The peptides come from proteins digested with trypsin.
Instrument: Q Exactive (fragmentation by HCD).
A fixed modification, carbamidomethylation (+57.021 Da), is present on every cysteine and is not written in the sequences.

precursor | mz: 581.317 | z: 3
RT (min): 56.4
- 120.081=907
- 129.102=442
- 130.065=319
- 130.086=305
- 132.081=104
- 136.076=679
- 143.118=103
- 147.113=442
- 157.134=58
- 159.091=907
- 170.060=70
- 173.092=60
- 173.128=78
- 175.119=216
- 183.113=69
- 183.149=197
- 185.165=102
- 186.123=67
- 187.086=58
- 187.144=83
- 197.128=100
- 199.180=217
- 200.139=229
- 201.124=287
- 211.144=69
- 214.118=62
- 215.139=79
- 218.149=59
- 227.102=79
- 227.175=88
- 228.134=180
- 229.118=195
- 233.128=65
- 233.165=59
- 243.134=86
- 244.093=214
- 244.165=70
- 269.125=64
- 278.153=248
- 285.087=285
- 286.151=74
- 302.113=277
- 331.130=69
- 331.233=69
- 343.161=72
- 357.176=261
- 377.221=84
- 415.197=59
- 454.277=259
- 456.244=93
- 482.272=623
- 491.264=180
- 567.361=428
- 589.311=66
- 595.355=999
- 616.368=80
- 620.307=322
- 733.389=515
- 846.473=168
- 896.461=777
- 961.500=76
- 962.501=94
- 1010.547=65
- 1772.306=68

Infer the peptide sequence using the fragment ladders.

The precursor at m/z 581.317 with charge 3+ has a neutral mass of 1740.929 Da.

For the y series, read from the C-terminus and start from water plus a proton (19.018):
y1 147.113: +128.095 = K
y2 278.153: +131.040 = M
y3 377.221: +99.068 = V
y4 491.264: +114.043 = N
y5 620.307: +129.043 = E
y6 733.389: +113.082 = L/I
y7 846.473: +113.084 = L/I
y8 961.500: +115.027 = D
MH+ minus the last y ion: 780.44 = an unread stretch

b ladder as read from the N-terminus, with a proton (1.007) as the base:
b2 286.151: +285.144 = a gap that could be E + R, or V + W
b4 482.272: +196.121 = a gap that could be P + V
b5 595.355: +113.083 = L/I
b7 896.461: +301.106 = a gap that could be D + W

Given the precursor mass, the b ion at 595.355 and the y ion at 961.500 break bonds that are 186.09 apart: W

So far the sequence reads [285.144 Da][196.121 Da]LWDLLENVMK, with masses in place of the unread parts. L is written for L/I.

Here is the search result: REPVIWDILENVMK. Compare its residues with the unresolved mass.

- RE: calculated 285.144, observed 285.144
- PV: calculated 196.121, observed 196.121
Whole peptide: calculated 1740.923 Da, measured 1740.929.

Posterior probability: 99%
Annotated peaks: 129.10 (y(1)-H2O), 130.09 (y(1)-NH3), 147.11 (y(1)), 159.09 (imm(W)), 186.12 (int. NV-CO), 197.13 (int. PV), 199.18 (int. IL-CO), 201.12 (int. DI-CO), 214.12 (int. NV), 215.14 (int. LE-CO), 227.10 (int. EP), 227.18 (int. IL), 229.12 (int. DI), 233.13 (b(4)-NH3^2+), 243.13 (int. LE), 244.09 (int. EN), 269.13 (b(2)-NH3), 278.15 (y(2)), 286.15 (b(2)), 302.11 (int. WD), 343.16 (int. ENV), 357.18 (int. LEN), 377.22 (y(3)), 415.20 (int. IWD), 454.28 (a(4)), 456.24 (int. LENV), 482.27 (b(4)), 491.26 (y(4)), 567.36 (a(5)), 595.36 (b(5)), 620.31 (y(5)), 733.39 (y(6)), 846.47 (y(7)), 896.46 (b(7)), 961.50 (y(8))